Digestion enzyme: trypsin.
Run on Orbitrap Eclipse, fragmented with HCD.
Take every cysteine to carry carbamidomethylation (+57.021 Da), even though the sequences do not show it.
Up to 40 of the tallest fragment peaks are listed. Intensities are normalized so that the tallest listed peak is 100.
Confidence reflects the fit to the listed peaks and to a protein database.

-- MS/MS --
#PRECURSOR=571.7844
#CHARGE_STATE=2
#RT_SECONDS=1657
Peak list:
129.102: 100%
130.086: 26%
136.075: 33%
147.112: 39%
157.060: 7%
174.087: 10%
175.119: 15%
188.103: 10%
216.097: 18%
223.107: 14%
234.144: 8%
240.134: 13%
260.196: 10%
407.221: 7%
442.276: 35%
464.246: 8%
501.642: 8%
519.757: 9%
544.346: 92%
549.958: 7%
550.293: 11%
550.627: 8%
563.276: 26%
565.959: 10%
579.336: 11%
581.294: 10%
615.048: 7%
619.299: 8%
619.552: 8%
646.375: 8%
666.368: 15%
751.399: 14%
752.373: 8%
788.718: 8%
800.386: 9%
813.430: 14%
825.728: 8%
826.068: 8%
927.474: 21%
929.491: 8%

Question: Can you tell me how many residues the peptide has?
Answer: A total of 10 residues.

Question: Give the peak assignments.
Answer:
175.119  y1
188.103  a2
216.097  b2
407.221  y7^2+
442.276  y4
464.246  y8^2+
563.276  precursor-NH3^2+
579.336  y5
666.368  y6
813.430  y7
927.474  y8

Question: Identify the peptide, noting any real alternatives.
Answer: NTNFSHPAVR - 99%

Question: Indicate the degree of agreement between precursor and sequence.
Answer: The deviation from the calculated m/z of 571.7887 is -7.5 ppm.

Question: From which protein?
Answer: Small ribosomal subunit protein mS29 (Dap3, G3HC35), residues 107 to 116 (not unique: other genes encoding it, 3).

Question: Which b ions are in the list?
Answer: b2.